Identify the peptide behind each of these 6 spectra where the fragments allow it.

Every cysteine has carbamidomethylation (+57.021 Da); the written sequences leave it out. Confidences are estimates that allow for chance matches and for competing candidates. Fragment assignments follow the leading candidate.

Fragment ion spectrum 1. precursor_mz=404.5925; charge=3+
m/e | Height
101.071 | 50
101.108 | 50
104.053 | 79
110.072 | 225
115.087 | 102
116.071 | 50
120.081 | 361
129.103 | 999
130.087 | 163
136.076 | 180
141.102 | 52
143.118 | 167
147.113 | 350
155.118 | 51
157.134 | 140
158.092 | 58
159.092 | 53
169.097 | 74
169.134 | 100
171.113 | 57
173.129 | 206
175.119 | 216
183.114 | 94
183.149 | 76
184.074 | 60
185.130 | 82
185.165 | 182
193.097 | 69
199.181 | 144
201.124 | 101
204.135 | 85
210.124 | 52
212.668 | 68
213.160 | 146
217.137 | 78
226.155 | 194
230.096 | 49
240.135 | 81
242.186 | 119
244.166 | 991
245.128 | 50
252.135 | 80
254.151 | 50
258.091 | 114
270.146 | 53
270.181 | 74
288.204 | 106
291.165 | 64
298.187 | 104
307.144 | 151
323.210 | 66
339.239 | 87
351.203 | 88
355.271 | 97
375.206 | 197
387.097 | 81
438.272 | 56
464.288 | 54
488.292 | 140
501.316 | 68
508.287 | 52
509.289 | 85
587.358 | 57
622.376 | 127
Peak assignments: {"147.113": "y1", "244.166": "y2", "375.206": "y3", "488.292": "y4", "587.358": "y5", "242.186": "b2", "355.271": "b3", "129.103": "y1-H2O", "130.087": "y1-NH3", "226.155": "y2-H2O", "169.134": "b3-H2O²⁺", "252.135": "internal PAT-H2O", "270.146": "internal PAT", "339.239": "internal KIP", "101.108": "imm(K)", "104.053": "imm(M)"}
Match: LKIPATVIMPK isolated at M+1
Confidence in the match: secure
From protein: Threonine dehydratase (NCU02450, V5IKK2)

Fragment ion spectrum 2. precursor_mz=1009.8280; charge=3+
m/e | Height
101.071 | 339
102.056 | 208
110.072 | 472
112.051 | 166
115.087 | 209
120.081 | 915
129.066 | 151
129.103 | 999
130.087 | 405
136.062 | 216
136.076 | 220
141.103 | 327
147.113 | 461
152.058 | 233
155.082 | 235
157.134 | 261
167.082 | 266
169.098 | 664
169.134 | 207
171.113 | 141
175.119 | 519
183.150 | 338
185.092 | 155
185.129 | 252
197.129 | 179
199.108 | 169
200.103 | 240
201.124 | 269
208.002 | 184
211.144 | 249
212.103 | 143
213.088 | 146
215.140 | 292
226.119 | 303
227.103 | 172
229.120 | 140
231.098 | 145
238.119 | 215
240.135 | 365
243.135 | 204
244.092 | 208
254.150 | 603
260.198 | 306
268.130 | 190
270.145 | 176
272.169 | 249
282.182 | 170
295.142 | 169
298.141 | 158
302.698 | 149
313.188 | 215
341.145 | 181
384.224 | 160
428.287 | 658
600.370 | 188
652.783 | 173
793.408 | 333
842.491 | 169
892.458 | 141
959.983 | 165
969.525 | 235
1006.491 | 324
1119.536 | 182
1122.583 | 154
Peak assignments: {"147.113": "y1", "260.198": "y2", "428.287": "y4", "600.370": "y6", "842.491": "y8", "892.458": "y25³⁺", "185.129": "b2", "129.103": "y1-H2O", "130.087": "y1-NH3", "254.150": "b3-H3PO4", "157.134": "a2", "270.145": "internal ATP", "282.182": "internal PAI", "341.145": "internal PQD", "101.071": "imm(Q)", "102.056": "imm(E)", "110.072": "imm(H)"}
Match: ALS[Phospho]PQDAHADSAVQDLEVEKEIATPAIK isolated at M+1
Confidence in the match: favoured
Alternative assignments: ALSPQDAHADS[Phospho]AVQDLEVEKEIATPAIK isolated at M+1, outside chance
The site of the modification is ambiguous.
From protein: Zn(2)-C6 fungal-type domain-containing protein (NCU06707, V5IN85)

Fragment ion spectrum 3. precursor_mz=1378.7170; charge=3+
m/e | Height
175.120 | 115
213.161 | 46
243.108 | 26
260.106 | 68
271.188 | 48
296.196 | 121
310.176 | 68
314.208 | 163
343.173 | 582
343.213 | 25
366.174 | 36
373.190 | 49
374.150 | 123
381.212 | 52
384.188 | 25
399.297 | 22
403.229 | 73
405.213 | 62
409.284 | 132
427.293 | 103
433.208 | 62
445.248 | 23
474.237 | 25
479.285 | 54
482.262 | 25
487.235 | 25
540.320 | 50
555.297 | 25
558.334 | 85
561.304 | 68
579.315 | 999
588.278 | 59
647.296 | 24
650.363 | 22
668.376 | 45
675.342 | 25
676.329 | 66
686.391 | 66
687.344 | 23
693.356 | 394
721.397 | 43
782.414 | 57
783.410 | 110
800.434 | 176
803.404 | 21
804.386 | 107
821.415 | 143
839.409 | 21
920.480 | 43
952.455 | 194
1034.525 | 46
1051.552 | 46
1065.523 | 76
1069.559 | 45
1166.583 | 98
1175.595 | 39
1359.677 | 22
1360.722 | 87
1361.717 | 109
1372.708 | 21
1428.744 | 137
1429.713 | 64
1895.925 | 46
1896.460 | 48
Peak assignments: {"175.120": "y1", "403.229": "y3", "647.296": "y5", "1175.595": "y10", "1428.744": "y13", "343.173": "b3", "650.363": "b6", "721.397": "b7", "1359.677": "b13", "1429.713": "b28²⁺", "800.434": "b8-H2O", "384.188": "internal NTAP"}
Match: RADPPIAPTPQNTPLNTAPISSHAQQPGVASIKEEDLDR isolated at M+2
Confidence in the match: favoured

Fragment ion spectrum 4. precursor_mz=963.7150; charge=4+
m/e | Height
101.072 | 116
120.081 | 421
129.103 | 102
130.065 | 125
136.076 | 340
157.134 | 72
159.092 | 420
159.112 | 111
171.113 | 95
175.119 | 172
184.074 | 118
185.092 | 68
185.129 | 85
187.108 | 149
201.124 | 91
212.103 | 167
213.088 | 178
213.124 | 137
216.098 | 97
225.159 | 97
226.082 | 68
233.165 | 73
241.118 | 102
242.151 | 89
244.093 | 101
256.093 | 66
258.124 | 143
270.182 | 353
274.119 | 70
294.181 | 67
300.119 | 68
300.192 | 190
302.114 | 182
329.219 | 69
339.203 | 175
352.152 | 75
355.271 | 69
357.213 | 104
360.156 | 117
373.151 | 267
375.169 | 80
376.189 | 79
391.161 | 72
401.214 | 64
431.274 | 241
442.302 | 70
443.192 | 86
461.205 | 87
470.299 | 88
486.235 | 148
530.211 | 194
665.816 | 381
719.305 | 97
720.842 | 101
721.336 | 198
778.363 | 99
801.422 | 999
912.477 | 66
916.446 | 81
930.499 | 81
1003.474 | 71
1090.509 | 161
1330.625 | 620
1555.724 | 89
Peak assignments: {"175.119": "y1", "431.274": "y3", "801.422": "y7", "401.214": "y7²⁺", "916.446": "y8", "1003.474": "y9", "1090.509": "y10", "1330.625": "y12", "665.816": "y12²⁺", "778.363": "y20³⁺", "171.113": "b2", "270.182": "b3", "470.299": "b5", "930.499": "b9", "720.842": "y13-H2O²⁺", "721.336": "y13-NH3²⁺", "912.477": "b9-H2O", "442.302": "a5", "157.134": "internal AL-CO", "185.092": "internal SP", "185.129": "internal AL", "201.124": "internal LS", "212.103": "internal PN", "213.088": "internal PD", "213.124": "internal PE[Methyl]-CO", "216.098": "internal TN", "226.082": "internal NE-H2O", "241.118": "internal PE[Methyl]", "242.151": "internal LQ", "244.093": "internal NE", "258.124": "internal WA", "274.119": "internal DW-CO", "300.119": "internal SPD", "300.192": "internal VLS", "302.114": "internal DW", "339.203": "internal LQP", "357.213": "internal GVLS", "360.156": "internal PDF", "373.151": "internal DWA", "375.169": "internal PNY", "376.189": "internal FLD", "391.161": "internal NEF", "461.205": "internal PDFT", "486.235": "internal LDWA", "530.211": "internal PE[Methyl]SSD", "719.305": "internal PNYTNE", "101.072": "imm(Q)", "120.081": "imm(F)", "136.076": "imm(Y)", "159.092": "imm(W)"}
Match: LGVLSPDFTPNYTNEFLDWALQPE[Methyl]SSDPTGDQKR
Confidence in the match: uncertain

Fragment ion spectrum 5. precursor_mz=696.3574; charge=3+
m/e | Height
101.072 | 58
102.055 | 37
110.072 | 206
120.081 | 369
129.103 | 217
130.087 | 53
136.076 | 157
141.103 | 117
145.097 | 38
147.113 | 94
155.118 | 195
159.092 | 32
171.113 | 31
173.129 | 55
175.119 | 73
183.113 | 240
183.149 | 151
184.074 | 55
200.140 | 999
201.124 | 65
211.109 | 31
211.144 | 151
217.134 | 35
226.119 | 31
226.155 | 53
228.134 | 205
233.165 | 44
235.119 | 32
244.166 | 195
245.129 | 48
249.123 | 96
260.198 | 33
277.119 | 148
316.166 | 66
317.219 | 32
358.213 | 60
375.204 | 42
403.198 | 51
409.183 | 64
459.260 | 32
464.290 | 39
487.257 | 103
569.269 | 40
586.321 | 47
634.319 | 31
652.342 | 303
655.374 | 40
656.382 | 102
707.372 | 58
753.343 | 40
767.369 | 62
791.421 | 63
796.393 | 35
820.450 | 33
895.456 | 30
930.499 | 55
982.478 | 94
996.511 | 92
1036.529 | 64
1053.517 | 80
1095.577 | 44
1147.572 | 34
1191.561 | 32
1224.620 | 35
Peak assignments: {"147.113": "y1", "244.166": "y2", "652.342": "y6", "767.369": "y7", "895.456": "y8", "996.511": "y9", "1095.577": "y10", "1224.620": "y11", "791.421": "y14²⁺", "228.134": "b2", "375.204": "b3", "129.103": "y1-H2O", "130.087": "y1-NH3", "226.155": "y2-H2O", "226.119": "y4-NH3²⁺", "211.109": "b2-NH3", "200.140": "a2", "173.129": "internal VT-CO", "183.113": "internal VT-H2O", "183.149": "internal PL-CO", "201.124": "internal VT", "211.144": "internal PL", "235.119": "internal HP", "249.123": "internal FE-CO", "277.119": "internal FE", "358.213": "internal PLF", "409.183": "internal PSSH", "487.257": "internal IFEP", "586.321": "internal PLFEV", "102.055": "imm(E)", "110.072": "imm(H)", "120.081": "imm(F)"}
Match: NIFEPLFEVTKDPSSHPK isolated at M+2
Confidence in the match: secure
From protein: AMP deaminase (NCU02979, F5HH09)

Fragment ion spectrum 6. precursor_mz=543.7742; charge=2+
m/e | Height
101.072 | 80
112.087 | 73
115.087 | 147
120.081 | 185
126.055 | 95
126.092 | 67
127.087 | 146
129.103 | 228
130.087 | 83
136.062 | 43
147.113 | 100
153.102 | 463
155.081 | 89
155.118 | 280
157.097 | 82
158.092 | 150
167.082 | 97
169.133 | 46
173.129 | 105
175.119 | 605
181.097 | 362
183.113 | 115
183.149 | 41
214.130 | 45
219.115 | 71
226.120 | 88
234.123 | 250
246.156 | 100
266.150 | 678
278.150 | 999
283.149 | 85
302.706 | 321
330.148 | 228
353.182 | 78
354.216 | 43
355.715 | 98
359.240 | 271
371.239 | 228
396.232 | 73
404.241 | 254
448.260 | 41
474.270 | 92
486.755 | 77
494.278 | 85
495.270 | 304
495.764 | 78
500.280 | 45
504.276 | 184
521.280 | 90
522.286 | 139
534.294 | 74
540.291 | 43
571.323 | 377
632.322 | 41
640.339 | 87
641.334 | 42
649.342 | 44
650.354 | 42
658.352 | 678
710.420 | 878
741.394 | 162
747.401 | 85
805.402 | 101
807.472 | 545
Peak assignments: {"175.119": "y1", "371.239": "y3", "500.280": "y4", "710.420": "y6", "355.715": "y6²⁺", "807.472": "y7", "404.241": "y7²⁺", "158.092": "y1-NH3", "354.216": "y3-NH3", "181.097": "b2-H3PO4", "278.150": "b3-H3PO4", "494.278": "p-H3PO4²⁺", "534.294": "internal PPPIE", "112.087": "imm(R-NH3)"}
Match: T[Phospho]PPPIEPVR isolated at M+1
Confidence in the match: secure
From protein: Serine/threonine protein phosphatase (NCU05303, Q7S8Z7)

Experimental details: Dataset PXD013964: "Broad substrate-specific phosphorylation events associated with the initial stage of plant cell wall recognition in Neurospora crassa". This sample is of Neurospora crassa origin. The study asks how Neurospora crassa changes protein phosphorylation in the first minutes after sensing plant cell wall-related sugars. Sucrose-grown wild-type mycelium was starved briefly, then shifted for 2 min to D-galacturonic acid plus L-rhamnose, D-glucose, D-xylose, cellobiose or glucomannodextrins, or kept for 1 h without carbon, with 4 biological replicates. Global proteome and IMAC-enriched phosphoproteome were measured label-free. Digest: trypsin. MS/MS acquired on Q Exactive.